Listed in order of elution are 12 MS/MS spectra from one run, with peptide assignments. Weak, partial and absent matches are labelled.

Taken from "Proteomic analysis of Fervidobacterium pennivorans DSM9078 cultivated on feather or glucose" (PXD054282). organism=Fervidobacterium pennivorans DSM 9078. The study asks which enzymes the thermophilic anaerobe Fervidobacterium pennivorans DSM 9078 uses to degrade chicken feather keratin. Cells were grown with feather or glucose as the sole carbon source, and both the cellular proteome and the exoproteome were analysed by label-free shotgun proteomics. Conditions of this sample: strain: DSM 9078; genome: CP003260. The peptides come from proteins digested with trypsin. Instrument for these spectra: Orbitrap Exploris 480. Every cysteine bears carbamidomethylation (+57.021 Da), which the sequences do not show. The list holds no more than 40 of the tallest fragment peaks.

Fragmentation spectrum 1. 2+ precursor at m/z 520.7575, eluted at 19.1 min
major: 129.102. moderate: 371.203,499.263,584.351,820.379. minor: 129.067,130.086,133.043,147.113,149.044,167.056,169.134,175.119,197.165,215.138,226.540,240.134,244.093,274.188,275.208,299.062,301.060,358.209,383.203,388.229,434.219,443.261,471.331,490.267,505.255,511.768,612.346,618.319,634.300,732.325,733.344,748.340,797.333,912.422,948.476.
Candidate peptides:
#1 KVQDYMEK [50%]
#2 another sequence or form [50%]
Precursor neutral mass: 1039.500 Da
Peak annotations: y1 147.113, y7 912.422, y1-H2O 129.102, y1-NH3 130.086, b6-NH3 748.340

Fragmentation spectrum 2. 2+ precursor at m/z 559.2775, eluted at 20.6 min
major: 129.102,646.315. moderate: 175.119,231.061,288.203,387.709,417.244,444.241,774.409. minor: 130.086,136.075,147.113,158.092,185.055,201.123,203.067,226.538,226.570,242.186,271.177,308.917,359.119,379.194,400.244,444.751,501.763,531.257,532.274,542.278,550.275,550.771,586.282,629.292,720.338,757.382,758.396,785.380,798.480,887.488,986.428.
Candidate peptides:
#1 DDLKNDELR [99%]
Chemical formula: C45H76N14O19
Monoisotopic mass: 1116.5411 Da
Backbone bonds with an ion: 8 of 8
Protein match: ABC-type sugar transport system, periplasmic component (Ferpe_0452, H9UAP9)
Location: 232-240
Precursor neutral mass: 1116.540 Da
Order not fixed by the main ion series: none
Peak annotations: y1 175.119, y2 288.203, y3 417.244, y4 532.274, y5 646.315, y6 774.409, y6^2 387.709, y7 887.488, y8^2 501.763, b2 231.061, b5 586.282, y1-NH3 158.092, y2-NH3 271.177, y5-NH3 629.292, y6-NH3 757.382, y6-NH3^2 379.194, a2 203.067, parent-H2O^2 550.275, int(LK) 242.186, int(NDE) 359.119

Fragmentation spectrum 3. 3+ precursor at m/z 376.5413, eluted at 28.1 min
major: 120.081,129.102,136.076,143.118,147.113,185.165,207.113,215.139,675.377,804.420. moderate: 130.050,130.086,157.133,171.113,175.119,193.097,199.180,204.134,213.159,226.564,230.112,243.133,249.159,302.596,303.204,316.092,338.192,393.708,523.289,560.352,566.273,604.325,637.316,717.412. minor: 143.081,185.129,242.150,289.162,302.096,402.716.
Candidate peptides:
#1 KFTEVGYVGK [80%]
#2 another sequence or form [20%]
Precursor neutral mass: 1126.602 Da
Peak annotations: y1 147.113, y2 204.134, y3 303.204, y5 523.289, y1-H2O 129.102, y1-NH3 130.086, imm. F 120.081, imm. Y 136.076

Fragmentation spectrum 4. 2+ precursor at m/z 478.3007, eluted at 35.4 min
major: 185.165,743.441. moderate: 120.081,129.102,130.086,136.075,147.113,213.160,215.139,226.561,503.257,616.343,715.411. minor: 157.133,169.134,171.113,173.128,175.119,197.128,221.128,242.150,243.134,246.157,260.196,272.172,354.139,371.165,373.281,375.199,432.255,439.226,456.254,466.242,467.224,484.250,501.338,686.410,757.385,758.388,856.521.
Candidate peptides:
#1 VIGGQGAIIK [99%]
Chemical formula: C43H78N12O12
Monoisotopic mass: 954.5862 Da
Backbone bonds with an ion: 7 of 9
Protein match: Amidohydrolase, imidazolonepropionase (Ferpe_0662, H9UB97)
Location: 121-130
Precursor neutral mass: 954.587 Da
Order not fixed by the main ion series: G4-Q5, G6-A7
Peak annotations: y1 147.113, y2 260.196, y3 373.281, y5 501.338, y7 686.410, y8 743.441, y9 856.521, b2 213.160, y1-H2O 129.102, y1-NH3 130.086, a2 185.165, int(IG) 171.113, int(GAI) 242.150

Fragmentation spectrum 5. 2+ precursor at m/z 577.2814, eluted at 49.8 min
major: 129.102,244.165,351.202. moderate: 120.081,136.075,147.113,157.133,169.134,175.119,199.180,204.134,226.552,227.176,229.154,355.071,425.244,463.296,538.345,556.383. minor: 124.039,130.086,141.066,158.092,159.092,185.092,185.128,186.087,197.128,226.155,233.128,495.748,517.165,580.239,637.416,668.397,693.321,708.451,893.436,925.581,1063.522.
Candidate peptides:
#1 YPSLLGM(ox)NKD [80%]
#2 another sequence or form [20%]
Precursor neutral mass: 1152.548 Da
Peak annotations: y5 580.239, y6 693.321, y8 893.436, y9^2 495.748, a2 233.128, imm. Y 136.075

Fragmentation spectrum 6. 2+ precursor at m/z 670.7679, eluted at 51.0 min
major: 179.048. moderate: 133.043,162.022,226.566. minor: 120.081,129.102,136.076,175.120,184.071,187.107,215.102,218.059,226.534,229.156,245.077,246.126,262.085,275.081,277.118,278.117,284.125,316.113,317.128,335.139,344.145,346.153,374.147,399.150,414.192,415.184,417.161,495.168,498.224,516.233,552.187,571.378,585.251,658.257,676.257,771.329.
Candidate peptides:
#1 VDEATCIGCGVC [99%]
Chemical formula: C51H85N15O21S3
Monoisotopic mass: 1339.5207 Da
Backbone bonds with an ion: 10 of 11
Protein match: Ferredoxin (Ferpe_0002, H9U9H2)
Location: 5-16
Precursor neutral mass: 1339.521 Da
Order not fixed by the main ion series: V1-D2
Peak annotations: y1 179.048, y2 278.117, y3 335.139, y4 495.168, y5 552.187, b2 215.102, b3 344.145, b4 415.184, b5 516.233, b6 676.257, y3-H2O 317.128, b5-H2O 498.224, b6-H2O 658.257, b7-H2O 771.329, a2 187.107, int(GC) 218.059, int(DE) 245.077, int(TC) 262.085, int(GCG) 275.081, int(DEA) 316.113, int(GCGV) 374.147, int(DEAT) 417.161, imm. C(cam) 133.043

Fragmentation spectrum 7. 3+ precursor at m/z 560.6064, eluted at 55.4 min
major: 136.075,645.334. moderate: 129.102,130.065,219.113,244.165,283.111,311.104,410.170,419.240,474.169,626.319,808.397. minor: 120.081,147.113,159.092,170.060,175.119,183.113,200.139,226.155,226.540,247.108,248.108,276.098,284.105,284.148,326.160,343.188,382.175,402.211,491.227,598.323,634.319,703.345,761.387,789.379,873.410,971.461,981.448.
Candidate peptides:
#1 WRPWYSTS(-h2o)GTTMPK [50%]
#2 WRPWYST(-h2o)SGTTMPK [15%]
#3 WRPWYS(-h2o)TSGTTMPK [10%]
#4 WRPWYSTSGTT(-h2o)MPK [5%]
#5 another sequence or form [20%]
These differ only in where the modification sits.
Protein match: Uncharacterized protein (Ferpe_1343, H9UD27)
Location: 565-578
Precursor neutral mass: 1678.797 Da
Peak annotations for the leading candidate: y1 147.113, y2 244.165, y6 634.319, y7 703.345, b2 343.188, b4 626.319, b5 789.379, y1-H2O 129.102, y2-H2O 226.155, y9-H2O 873.410, b2-NH3 326.160, a4 598.323, a5 761.387, imm. Y 136.075, imm. W 159.092

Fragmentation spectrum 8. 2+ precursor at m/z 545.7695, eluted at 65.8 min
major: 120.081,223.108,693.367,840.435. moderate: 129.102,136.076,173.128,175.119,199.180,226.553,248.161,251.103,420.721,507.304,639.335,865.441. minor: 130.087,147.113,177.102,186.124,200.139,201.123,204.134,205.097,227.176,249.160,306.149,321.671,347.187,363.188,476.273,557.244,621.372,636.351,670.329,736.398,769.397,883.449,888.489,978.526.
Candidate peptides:
#1 SYFGEFGKR [99%]
Chemical formula: C51H71N13O14
Monoisotopic mass: 1089.5243 Da
Backbone bonds with an ion: 5 of 8
Protein match: Redox-sensing transcriptional repressor Rex (rex, H9UBS4)
Location: 50-58
Precursor neutral mass: 1089.524 Da
Order not fixed by the main ion series: S1-Y2, F6-K8
Peak annotations: y1 175.119, y4 507.304, y5 636.351, y6 693.367, y6^2 347.187, y7 840.435, y7^2 420.721, b2 251.103, a2 223.108, int(FG-CO) 177.102, int(GK) 186.124, int(FG) 205.097, imm. F 120.081, imm. Y 136.076

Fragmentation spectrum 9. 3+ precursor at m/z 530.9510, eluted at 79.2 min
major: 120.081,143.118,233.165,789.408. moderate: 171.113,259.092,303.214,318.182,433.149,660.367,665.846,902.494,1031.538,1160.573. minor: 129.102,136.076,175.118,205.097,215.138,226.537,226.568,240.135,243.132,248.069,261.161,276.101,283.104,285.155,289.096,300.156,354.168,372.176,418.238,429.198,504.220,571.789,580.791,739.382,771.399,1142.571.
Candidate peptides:
#1 IFGIEEIEEIDRK [99%]
Chemical formula: C71H115N17O24
Monoisotopic mass: 1589.8301 Da
Backbone bonds with an ion: 10 of 12
Protein match: PAS domain S-box (Ferpe_1899, H9UEK5)
Location: 53-65
Precursor neutral mass: 1589.831 Da
Order not fixed by the main ion series: E9-I10, R12-K13
Peak annotations: y2 303.214, y3 418.238, y5 660.367, y6 789.408, y7 902.494, y8 1031.538, y9 1160.573, y9^2 580.791, y11^2 665.846, y12^2 739.382, b2 261.161, b3 318.182, y1-H2O 129.102, y6-H2O 771.399, y9-H2O 1142.571, y9-H2O^2 571.789, a2 233.165, int(GI-CO) 143.118, int(GI) 171.113, int(FG) 205.097, int(IE-CO) 215.138, int(IE) 243.132, int(EE) 259.092, int(GIE) 300.156, int(IEE-H2O) 354.168, int(IEE) 372.176, int(GIEE) 429.198, imm. F 120.081

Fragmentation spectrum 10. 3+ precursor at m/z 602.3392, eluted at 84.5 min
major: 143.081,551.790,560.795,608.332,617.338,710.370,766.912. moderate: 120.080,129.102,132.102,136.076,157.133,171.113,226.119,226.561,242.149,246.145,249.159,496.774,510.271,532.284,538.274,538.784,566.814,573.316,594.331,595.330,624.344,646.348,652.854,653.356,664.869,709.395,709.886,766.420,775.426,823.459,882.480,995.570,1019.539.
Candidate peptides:
#1 AALGAIQNRLEHTIANL [70%]
#2 another sequence or form [30%]
Precursor neutral mass: 1803.996 Da
Peak annotations: y1 132.102, y2 246.145, y14^2 775.426, b2 143.081, y11-NH3^2 646.348, y14-H2O^2 766.420, y14-NH3^2 766.912, y15-NH3^2 823.459, b7-NH3 608.332, int(ALG) 242.149

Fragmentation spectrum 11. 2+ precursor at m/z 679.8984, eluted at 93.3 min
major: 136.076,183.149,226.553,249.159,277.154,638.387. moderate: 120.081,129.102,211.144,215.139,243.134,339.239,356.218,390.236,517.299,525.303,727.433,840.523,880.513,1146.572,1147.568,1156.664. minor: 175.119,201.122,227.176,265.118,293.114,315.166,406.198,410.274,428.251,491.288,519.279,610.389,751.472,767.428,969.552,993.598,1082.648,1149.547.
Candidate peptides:
#1 YLLELPLKADIA [99%]
Chemical formula: C65H107N13O18
Monoisotopic mass: 1357.7857 Da
Backbone bonds with an ion: 6 of 11
Protein match: 3-oxoacid CoA-transferase, A subunit (Ferpe_0536, H9UAY1)
Location: 139-150
Precursor neutral mass: 1357.782 Da
Order not fixed by the main ion series: Y1-L2, P6-L7, K8-D10, I11-A12
Peak annotations: y5 517.299, y7 727.433, y8 840.523, y9 969.552, y10 1082.648, b2 277.154, b3 390.236, b4 519.279, b10 1156.664, a2 249.159, a4 491.288, int(LP-CO) 183.149, int(LP) 211.144, int(LE-CO) 215.139, int(LL) 227.176, int(LE) 243.134, int(KAD) 315.166, int(PLK) 339.239, int(LLE) 356.218, int(PLKA) 410.274, int(LKAD) 428.251, int(PLKAD) 525.303, int(PLKADI) 638.387, imm. Y 136.076

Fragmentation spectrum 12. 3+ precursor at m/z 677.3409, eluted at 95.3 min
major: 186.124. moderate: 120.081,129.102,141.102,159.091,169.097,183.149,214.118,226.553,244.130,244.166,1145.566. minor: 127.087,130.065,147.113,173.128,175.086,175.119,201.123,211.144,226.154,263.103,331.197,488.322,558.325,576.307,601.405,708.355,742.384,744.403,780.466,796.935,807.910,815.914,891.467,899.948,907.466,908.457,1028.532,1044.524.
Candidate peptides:
#1 NVW(ox)SIEGSLHFWNLSPK [45%]
#2 NVWSIEGSLH(ox)FWNLSPK [15%]
#3 NVWSIEGSLHFW(ox)NLSPK [15%]
#4 another sequence or form [25%]
These differ only in where the modification sits.
Precursor neutral mass: 2029.001 Da
Peak annotations for the leading candidate: y1 147.113, y2 244.166, y3 331.197, y5 558.325, y6 744.403, y7 891.467, y8 1028.532, y14^2 807.910, b2 214.118, y1-H2O 129.102, y2-H2O 226.154, y15-H2O^2 899.948, a2 186.124, int(SI-CO) 173.128, int(SI) 201.123, imm. F 120.081, imm. W 159.091